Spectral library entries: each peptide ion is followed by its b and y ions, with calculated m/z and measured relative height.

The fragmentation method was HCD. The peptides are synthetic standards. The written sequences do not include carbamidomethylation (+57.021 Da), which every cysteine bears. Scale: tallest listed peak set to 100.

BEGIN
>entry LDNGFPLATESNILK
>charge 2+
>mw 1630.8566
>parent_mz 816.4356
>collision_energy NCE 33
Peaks
147.11  4 [y1]
229.12  8 [b2]
260.20  5 [y2]
343.16  4 [b3]
373.28  2 [y3]
400.18  14 [b4]
487.32  4 [y4]
543.31  11 [y10²⁺]
547.25  6 [b5]
574.36  10 [y5]
616.85  2 [y11²⁺]
644.30  1 [b6]
703.40  6 [y6]
757.39  1 [b7]
804.45  12 [y7]
828.43  1 [b8]
875.48  16 [y8]
988.57  7 [y9]
1085.62  100 [y10]
1232.69  3 [y11]
1259.59  1 [b12]
1289.71  3 [y12]
1403.75  1 [y13]
1518.78  1 [y14]
END

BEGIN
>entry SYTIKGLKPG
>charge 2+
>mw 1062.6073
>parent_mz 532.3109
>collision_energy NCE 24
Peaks
173.09  100 [y2]
251.10  13 [b2]
300.20  1 [y6²⁺]
301.19  8 [y3]
352.15  16 [b3]
356.74  1 [y7²⁺]
407.26  28 [y8²⁺]
414.27  1 [y4]
446.27  1 [b8²⁺]
465.23  7 [b4]
471.29  18 [y5]
488.79  4 [y9²⁺]
494.79  8 [b9²⁺]
593.33  2 [b5]
599.39  17 [y6]
650.35  4 [b6]
712.47  7 [y7]
763.43  20 [b7]
813.52  13 [y8]
891.53  38 [b8]
END

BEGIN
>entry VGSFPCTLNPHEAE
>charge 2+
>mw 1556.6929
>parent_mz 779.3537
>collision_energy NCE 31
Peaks
148.06  5 [y1]
157.10  22 [b2]
219.10  2 [y2]
244.13  59 [b3]
348.14  3 [y3]
391.20  5 [b4]
485.20  30 [y4]
488.25  1 [b5]
535.73  3 [y9²⁺]
582.25  92 [y5]
584.26  88 [y10²⁺]
648.28  1 [b6]
657.79  11 [y11²⁺]
670.31  2 [b12²⁺]
696.29  15 [y6]
809.38  8 [y7]
910.43  18 [y8]
976.46  1 [b9]
1070.46  18 [y9]
1167.51  100 [y10]
1210.57  1 [b11]
1314.58  2 [y11]
1401.61  1 [y12]
1458.63  2 [y13]
END

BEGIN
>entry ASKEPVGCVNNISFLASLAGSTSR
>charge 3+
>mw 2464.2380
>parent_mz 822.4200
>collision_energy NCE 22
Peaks
159.08  1 [b2]
175.12  2 [y1]
262.15  5 [y2]
287.17  5 [b3]
346.19  1 [y7²⁺]
363.20  8 [y3]
389.71  1 [y8²⁺]
415.20  1 [b8²⁺]
416.21  8 [b4]
425.22  1 [y9²⁺]
450.23  16 [y4]
464.73  1 [b9²⁺]
481.77  3 [y10²⁺]
507.25  100 [y5]
521.75  2 [b10²⁺]
555.30  3 [y11²⁺]
578.29  89 [y6]
578.77  10 [b11²⁺]
598.82  2 [y12²⁺]
612.34  7 [b6]
635.32  28 [b12²⁺]
655.36  1 [y13²⁺]
669.36  3 [b7]
678.83  13 [b13²⁺]
691.37  26 [y7]
712.38  1 [y14²⁺]
752.37  16 [b14²⁺]
769.40  1 [y15²⁺]
778.41  60 [y8]
808.91  30 [b15²⁺]
818.94  1 [y16²⁺]
829.39  3 [b8]
844.43  28 [b16²⁺]
849.44  56 [y9]
887.94  13 [b17²⁺]
927.46  5 [y18²⁺]
928.46  4 [b9]
944.49  13 [b18²⁺]
962.53  17 [y10]
980.00  16 [b19²⁺]
1008.51  3 [b20²⁺]
1025.52  3 [y20²⁺]
1042.50  2 [b10]
1052.03  2 [b21²⁺]
1090.04  1 [y21²⁺]
1102.55  1 [b22²⁺]
1109.59  9 [y11]
1156.54  2 [b11]
1196.63  22 [y12]
1197.61  13 [y23²⁺]
1269.63  3 [b12]
1309.71  1 [y13]
1356.66  2 [b13]
1503.73  1 [b14]
1537.80  1 [y15]
END